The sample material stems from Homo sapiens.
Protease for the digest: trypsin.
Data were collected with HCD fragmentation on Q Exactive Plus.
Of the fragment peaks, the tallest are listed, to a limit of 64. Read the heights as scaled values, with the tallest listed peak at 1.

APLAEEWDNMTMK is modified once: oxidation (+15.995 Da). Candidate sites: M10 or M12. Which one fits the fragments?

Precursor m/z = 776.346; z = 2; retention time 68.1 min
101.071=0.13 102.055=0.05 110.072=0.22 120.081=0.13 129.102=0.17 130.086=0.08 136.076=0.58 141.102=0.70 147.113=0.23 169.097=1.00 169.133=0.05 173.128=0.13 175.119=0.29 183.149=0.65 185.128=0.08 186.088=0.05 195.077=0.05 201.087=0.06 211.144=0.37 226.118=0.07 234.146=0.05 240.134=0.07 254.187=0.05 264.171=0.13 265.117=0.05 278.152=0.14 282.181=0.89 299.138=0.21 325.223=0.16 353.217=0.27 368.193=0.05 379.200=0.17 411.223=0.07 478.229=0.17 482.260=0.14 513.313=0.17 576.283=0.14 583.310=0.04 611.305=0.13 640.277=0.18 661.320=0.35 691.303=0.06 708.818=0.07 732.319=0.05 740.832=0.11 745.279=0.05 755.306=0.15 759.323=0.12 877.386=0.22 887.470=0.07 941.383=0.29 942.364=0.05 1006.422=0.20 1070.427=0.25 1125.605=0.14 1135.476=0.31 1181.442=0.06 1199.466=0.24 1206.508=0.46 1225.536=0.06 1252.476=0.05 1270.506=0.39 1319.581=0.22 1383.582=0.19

The site that agrees with y_2 at 278.152 and y_3 at 379.200 is M10 and not M12. The modification is located at M10, i.e. APLAEEWDNM(ox)TMK.

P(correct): 0.99
Ions assigned: 169.097 is b_2; 282.181 is b_3; 141.102 is a_2; 183.149 is PL-CO internal; 1206.508 is y_10-CH4SO; 1270.506 is y_10; 211.144 is PL internal; 1135.476 is y_9-CH4SO; 941.383 is y_7; 353.217 is b_4; 1070.427 is y_8; 1199.466 is y_9; 147.113 is y_1; 877.386 is y_7-CH4SO; 1006.422 is y_8-CH4SO; 1383.582 is y_11; 640.277 is y_5; 129.102 is y_1-H2O; 379.200 is y_3; 325.223 is a_4; 755.306 is y_6; 576.283 is y_5-CH4SO; 482.260 is b_5; 278.152 is y_2; 611.305 is b_6; 264.171 is b_3-H2O; 740.832 is y_12^2; 185.128 is LA internal; 130.086 is y_1-NH3; 411.223 is PLAE internal; 691.303 is y_6-CH4SO; 201.087 is AE internal; 254.187 is a_3; 732.319 is y_12-NH3^2; 102.055 is immonium E; 583.310 is a_6